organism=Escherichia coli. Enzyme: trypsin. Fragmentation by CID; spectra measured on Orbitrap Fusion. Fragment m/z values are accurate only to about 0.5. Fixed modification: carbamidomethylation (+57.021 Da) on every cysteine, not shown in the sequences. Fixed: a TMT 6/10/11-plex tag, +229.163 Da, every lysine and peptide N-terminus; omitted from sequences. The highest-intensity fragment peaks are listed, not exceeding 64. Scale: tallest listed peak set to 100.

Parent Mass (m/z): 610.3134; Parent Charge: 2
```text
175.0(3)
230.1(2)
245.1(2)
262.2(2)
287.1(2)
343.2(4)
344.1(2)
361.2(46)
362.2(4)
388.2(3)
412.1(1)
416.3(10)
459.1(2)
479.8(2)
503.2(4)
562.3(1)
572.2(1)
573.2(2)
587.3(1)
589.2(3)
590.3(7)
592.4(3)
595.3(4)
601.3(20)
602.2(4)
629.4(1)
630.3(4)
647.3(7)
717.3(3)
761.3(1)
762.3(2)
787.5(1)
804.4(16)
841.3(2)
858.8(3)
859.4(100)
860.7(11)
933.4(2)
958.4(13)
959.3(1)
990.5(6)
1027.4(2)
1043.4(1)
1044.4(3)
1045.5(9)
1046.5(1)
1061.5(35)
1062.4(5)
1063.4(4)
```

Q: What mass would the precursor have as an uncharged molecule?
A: Using (m/z − 1.00728) × 2, the mass is 1218.612 Da.

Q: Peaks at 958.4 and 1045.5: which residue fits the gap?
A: The spacing comes out at 87.1. That corresponds to serine (S), residue mass 87.0.

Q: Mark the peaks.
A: 175.0 y1; 262.2 y2; 361.2 y3; 573.2 y5; 630.3 y6; 717.3 y7; 804.4 y8; 416.3 b2; 503.2 b3; 590.3 b4; 647.3 b5; 859.4 b7; 958.4 b8; 1045.5 b9; 245.1 y2-NH3; 343.2 y3-H2O; 841.3 b7-H2O; 1027.4 b9-H2O; 388.2 a2; 601.3 precursor-H2O²⁺; 362.2 y3 isotope; 959.3 b8 isotope; 1046.5 b9 isotope

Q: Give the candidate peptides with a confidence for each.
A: GESSGPDVSR [high, 99%]

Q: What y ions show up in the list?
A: y1, y2, y3, y5, y6, y7 and y8.

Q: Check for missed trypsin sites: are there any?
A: No.

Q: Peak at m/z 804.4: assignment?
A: Ion y8 is the peak at m/z 804.4: the last 8 residues (SSGPDVSR), charge 1+.